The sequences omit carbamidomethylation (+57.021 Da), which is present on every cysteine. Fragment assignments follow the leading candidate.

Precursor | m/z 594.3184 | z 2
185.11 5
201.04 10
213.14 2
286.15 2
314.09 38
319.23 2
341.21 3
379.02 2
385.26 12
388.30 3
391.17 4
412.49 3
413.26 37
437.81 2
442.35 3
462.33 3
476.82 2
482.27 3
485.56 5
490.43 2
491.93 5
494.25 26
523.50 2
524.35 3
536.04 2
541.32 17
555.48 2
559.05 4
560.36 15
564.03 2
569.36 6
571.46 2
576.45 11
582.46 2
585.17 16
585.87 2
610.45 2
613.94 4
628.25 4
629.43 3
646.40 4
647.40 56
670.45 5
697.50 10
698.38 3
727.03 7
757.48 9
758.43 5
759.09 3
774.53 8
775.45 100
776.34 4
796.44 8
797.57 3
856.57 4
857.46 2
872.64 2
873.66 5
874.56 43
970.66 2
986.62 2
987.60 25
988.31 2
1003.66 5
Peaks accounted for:
185.11 → y1 +R(+10)
560.36 → y4 +FVE
647.40 → y5 +S
775.45 → y6 +Q
874.56 → y7 +V
987.60 → y8 +L
494.25 → y8^2+
201.04 → b2 +AE
541.32 → b5 +LVQ
628.25 → b6 +S
1003.66 → b9 +FVE
524.35 → b5-NH3
286.15 → a3
385.26 → a4
314.09 → y2 or b3
413.26 → y3 or b4
757.48 → b7-H2O or y6-H2O
585.17 → parent-H2O^2+
776.34 → y6 13C
Leading candidate: AELVQSFVER(+10)
Confidence: very strong, 99%
Mods: a heavy SILAC label on R10
Calculated mass: 1186.6222 Da
Error: +0.1 ppm
Matched intensity: 73%
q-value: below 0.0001
Observed mass: 1186.622 Da

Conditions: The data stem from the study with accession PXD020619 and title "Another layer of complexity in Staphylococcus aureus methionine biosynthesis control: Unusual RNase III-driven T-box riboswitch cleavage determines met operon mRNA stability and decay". The sample analysed here came from Staphylococcus aureus subsp. aureus str. Newman. Protein cleavage by trypsin. Method used for fragmentation: CID. Fragment m/z values are accurate only to about 0.5.